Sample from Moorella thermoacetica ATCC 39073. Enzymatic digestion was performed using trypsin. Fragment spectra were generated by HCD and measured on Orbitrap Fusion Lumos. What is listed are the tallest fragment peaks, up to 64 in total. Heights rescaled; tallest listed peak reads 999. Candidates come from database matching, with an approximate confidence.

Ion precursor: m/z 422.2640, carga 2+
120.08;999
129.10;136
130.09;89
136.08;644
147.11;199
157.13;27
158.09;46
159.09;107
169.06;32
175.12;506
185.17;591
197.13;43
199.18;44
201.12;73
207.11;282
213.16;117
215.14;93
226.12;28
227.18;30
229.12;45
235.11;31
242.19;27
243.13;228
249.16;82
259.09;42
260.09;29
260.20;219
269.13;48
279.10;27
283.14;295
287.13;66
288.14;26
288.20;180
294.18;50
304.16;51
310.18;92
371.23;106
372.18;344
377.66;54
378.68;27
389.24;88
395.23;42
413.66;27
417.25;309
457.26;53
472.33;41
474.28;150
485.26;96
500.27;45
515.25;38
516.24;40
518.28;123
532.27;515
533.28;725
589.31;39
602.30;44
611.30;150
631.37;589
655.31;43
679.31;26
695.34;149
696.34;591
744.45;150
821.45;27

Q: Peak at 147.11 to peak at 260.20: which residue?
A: With a residue mass of 113.08, leucine or isoleucine (L/I) matches the gap of 113.09.

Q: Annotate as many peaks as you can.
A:
| m/z | ion |
|---|---|
| 147.11 | y1 +K |
| 260.20 | y2 +I |
| 389.24 | y3 +E |
| 518.28 | y4 +E |
| 631.37 | y5 +L |
| 744.45 | y6 +I |
| 213.16 | b2 +VI |
| 129.10 | y1-H2O |
| 130.09 | y1-NH3 |
| 242.19 | y2-H2O |
| 371.23 | y3-H2O |
| 500.27 | y4-H2O |
| 185.17 | a2 |
| 372.18 | int(LEE) |
| 485.26 | int(ILEE) |

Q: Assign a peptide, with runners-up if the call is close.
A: VILEEIK
Posterior probability: 99%
Runners-up: none

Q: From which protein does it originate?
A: Peptidase M16-like protein (Moth_1059, Q2RJL6), residues 122 to 128; the same sequence is also encoded elsewhere (other genes: 1).

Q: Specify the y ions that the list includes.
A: y1, y2, y3, y4, y5 and y6.

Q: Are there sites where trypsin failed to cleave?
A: Missed sites: 0.

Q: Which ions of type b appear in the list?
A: b2.